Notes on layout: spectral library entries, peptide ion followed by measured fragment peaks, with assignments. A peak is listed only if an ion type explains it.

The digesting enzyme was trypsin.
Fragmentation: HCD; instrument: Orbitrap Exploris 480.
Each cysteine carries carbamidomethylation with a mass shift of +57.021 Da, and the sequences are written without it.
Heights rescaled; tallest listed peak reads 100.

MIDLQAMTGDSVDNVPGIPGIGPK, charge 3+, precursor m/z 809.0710
1) 104.053:5.6 immonium M
2) 129.102:4.9 y1-H2O
3) 130.086:3.8 y1-NH3
4) 147.113:11.5 y1
5) 155.081:8.5 internal PG
6) 183.149:4.9 internal IP-CO
7) 201.124:3.2 internal ID-CO
8) 211.144:3.0 internal IP
9) 215.102:3.5 internal VD
10) 217.136:12.1 a2
11) 229.118:3.0 internal ID
12) 230.076:4.3 internal DN
13) 245.131:5.7 b2
14) 268.165:5.9 internal PGI
15) 301.186:4.3 y3
16) 357.176:3.7 internal DLQ
17) 360.157:12.6 b3
18) 418.254:19.9 y9²⁺
19) 428.215:3.5 internal DLQA
20) 473.242:3.5 b4
21) 568.344:36.5 y6
22) 601.304:5.0 b5
23) 672.344:7.4 b6
24) 803.383:5.9 b7
25) 835.502:100.0 y9
26) 904.438:7.5 b8
Estimated confidence: confident

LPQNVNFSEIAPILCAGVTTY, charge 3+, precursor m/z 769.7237
1) 102.055:15.0 immonium E
2) 120.080:29.2 immonium F
3) 136.075:26.7 immonium Y
4) 175.106:5.8 internal TT-CO
5) 182.081:52.7 y1
6) 183.149:14.7 a2
7) 185.091:7.2 internal TT-H2O
8) 203.101:25.1 internal TT
9) 211.143:21.1 b2
10) 283.128:58.5 y2
11) 289.096:11.9 internal CAG
12) 324.229:8.5 internal PIL
13) 340.160:6.2 internal PQN
14) 384.177:13.7 y3
15) 388.164:11.4 internal CAGV
16) 439.233:10.5 internal PQNV
17) 484.259:12.6 internal PILC
18) 552.316:14.9 b5
19) 612.313:26.8 internal PILCAG
20) 666.360:10.3 b6
21) 700.345:8.5 internal PQNVNF
22) 813.430:24.7 b7
23) 882.454:14.7 b8-H2O
24) 1011.497:12.8 b9-H2O
25) 1012.474:17.1 b9-NH3
26) 1029.494:100.0 b9
27) 1094.554:22.0 y10
28) 1142.583:23.5 b10
29) 1195.624:6.8 b11-H2O
30) 1196.604:12.5 b11-NH3
31) 1213.618:40.7 b11
Estimated confidence: confident

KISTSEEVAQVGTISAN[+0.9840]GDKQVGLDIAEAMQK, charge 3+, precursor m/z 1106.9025
1) 129.102:100.0 y1-H2O
2) 147.113:16.3 y1
3) 242.187:13.4 b2
4) 275.171:30.0 y2
5) 329.223:10.5 b3
6) 406.212:20.1 y3
7) 477.246:26.9 y4
8) 606.295:18.2 y5
9) 646.333:16.2 b6
10) 677.331:23.2 y6
11) 775.374:18.4 b7
12) 790.414:22.4 y7
13) 874.443:28.2 b8
14) 945.479:29.2 b9
15) 1073.539:37.1 b10
16) 1075.564:52.5 y10
17) 1100.912:20.4 p-H2O³⁺
18) 1123.568:19.5 y22²⁺
19) 1172.612:30.7 b11
20) 1174.604:32.8 y11
21) 1265.135:16.6 b25²⁺
22) 1330.678:11.9 b13
23) 1337.171:12.5 y26²⁺
24) 1401.723:22.4 y27²⁺
25) 1443.786:16.7 b14
26) 1522.783:13.2 b30²⁺
27) 1539.263:32.5 y30²⁺
28) 1595.795:19.2 y31²⁺
29) 1602.804:14.9 y15
Estimated confidence: probable
Not ruled out: KISTSEEVAQVGTISANGDKQVGLDIAEAMQK picked at isotope +1 - unlikely